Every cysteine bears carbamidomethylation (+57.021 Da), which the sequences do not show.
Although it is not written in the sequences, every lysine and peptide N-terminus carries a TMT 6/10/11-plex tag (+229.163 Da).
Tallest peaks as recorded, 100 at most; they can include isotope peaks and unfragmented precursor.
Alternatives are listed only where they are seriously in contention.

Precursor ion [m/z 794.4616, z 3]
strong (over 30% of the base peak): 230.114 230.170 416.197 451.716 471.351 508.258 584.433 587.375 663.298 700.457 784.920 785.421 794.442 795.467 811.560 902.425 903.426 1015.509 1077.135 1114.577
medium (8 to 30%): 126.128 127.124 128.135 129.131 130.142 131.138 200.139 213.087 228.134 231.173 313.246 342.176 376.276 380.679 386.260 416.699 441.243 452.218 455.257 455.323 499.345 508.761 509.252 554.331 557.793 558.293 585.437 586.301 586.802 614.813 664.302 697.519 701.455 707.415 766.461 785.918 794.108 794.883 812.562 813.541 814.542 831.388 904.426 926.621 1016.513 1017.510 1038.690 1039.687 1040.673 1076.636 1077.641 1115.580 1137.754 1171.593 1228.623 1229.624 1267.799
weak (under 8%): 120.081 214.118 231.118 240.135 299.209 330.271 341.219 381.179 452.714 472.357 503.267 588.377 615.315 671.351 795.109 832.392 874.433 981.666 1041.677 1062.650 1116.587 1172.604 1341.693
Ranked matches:
* SGECPAAIVGGINLLLKPN	99%
Molecular formula: C100[13C]8H183N25[15N]2O30S; Theoretical neutral mass: 2380.3554 Da; Mass error: +3.2 ppm; Explained intensity: 54%; Backbone bonds with an ion: 14 of 18; Source protein: Fatty acid synthase (Fasn, P12785); Protein's organism: Rattus norvegicus; Observed mass: 2380.363 Da; Stretches of unproven order: S1-E3, P5-A6, P18-N19
Explained peaks: 902.425 = b7, 230.170 = whole tag, 230.114 = y2, 1015.509 = b8, 584.433 = int LLK, 700.457 = y4, 903.426 = b7 isotope, 1114.577 = b9, 1077.135 = b17^2+ isotope, 663.298 = b4, 587.375 = y3, 1016.513 = b8 isotope, 813.541 = y5, 1228.623 = b11, 1076.636 = b17^2+, 831.388 = b6, 228.134 = int GGI, 1115.580 = b9 isotope, 126.128 = reporter ion, 1040.673 = y7, 697.519 = int LLLK, 129.131 = reporter ion, 1229.624 = b11 isotope, 130.142 = reporter ion, 904.426 = b7 2nd isotope, 128.135 = reporter ion, 131.138 = reporter ion, 1077.641 = b17^2+ 2nd isotope, 585.437 = int LLK isotope, 1171.593 = b10, 127.124 = reporter ion, 701.455 = y4 isotope, 814.542 = y5 isotope, 664.302 = b4 isotope, 1017.510 = b8 2nd isotope, 231.173 = whole tag isotope, 1267.799 = y10, 342.176 = int GGIN, 213.087 = y2-NH3, 926.621 = y6, 1116.587 = b9 2nd isotope, 503.267 = b3, 1041.677 = y7 isotope, 214.118 = int VGG, 240.135 = int PAA, 1341.693 = b12, 832.392 = b6 isotope, 341.219 = int INL, 231.118 = y2 isotope, 588.377 = y3 isotope, 1172.604 = b10 isotope, 874.433 = a7

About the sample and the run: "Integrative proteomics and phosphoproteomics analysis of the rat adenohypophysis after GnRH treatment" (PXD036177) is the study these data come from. The sample was sourced from Rattus norvegicus. Sample conditions: material: adenohypophysis; multiplexed conditions: negative control and GnRH (gonadorelin) treated. Proteolysis was carried out with trypsin. Spectra from Q Exactive HF, fragmentation method HCD.